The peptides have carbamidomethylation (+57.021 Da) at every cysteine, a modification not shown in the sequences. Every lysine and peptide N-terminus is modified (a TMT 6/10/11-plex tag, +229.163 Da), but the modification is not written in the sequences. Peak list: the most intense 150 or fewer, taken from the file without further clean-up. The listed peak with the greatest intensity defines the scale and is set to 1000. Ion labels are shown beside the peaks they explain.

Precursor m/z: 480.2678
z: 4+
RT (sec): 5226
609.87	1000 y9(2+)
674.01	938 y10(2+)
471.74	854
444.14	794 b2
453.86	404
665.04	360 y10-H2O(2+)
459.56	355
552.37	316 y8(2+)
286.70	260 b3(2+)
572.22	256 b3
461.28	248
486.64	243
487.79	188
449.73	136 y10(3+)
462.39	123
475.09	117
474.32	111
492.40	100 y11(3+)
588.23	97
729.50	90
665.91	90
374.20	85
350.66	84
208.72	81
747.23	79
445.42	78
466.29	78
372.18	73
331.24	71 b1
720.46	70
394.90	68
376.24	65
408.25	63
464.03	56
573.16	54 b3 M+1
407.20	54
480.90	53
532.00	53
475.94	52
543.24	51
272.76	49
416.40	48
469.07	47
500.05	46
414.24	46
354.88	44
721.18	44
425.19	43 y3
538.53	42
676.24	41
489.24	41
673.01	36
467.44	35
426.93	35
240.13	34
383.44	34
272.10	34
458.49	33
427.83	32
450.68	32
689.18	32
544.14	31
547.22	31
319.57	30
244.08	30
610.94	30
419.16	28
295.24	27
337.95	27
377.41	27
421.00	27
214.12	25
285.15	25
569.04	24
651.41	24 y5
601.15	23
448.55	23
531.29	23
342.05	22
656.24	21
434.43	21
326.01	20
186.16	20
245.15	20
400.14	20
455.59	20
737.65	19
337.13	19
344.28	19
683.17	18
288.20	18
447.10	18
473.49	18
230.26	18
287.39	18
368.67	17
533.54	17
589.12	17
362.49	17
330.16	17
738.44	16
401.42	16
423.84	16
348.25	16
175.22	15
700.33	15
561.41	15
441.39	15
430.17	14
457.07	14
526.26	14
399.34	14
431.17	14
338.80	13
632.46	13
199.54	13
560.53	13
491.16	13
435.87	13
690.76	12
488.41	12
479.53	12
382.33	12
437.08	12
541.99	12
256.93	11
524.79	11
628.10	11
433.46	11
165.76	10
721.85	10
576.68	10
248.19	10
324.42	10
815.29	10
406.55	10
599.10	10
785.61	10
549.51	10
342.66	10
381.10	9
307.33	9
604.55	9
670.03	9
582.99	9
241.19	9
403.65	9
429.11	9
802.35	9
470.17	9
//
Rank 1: TIQQDEWHLLHLR, probability 99%
Modifications: only the fixed ones | Chemical formula: C84[13C]4H137N24[15N]O23 | Cleavages seen: 7 of 12 | Protein: Transmembrane protein 178A (Tmem178a, Q9CZ16) | Position in protein: 162-174 | Neutral mass: 1917.042 Da | Order taken from the database: E6-H8, H11-R13

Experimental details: Origin (species): Mus musculus. Digestion: trypsin. Spectra were acquired by CID fragmentation. Fragment masses are of low resolution, good to about 0.5 m/z.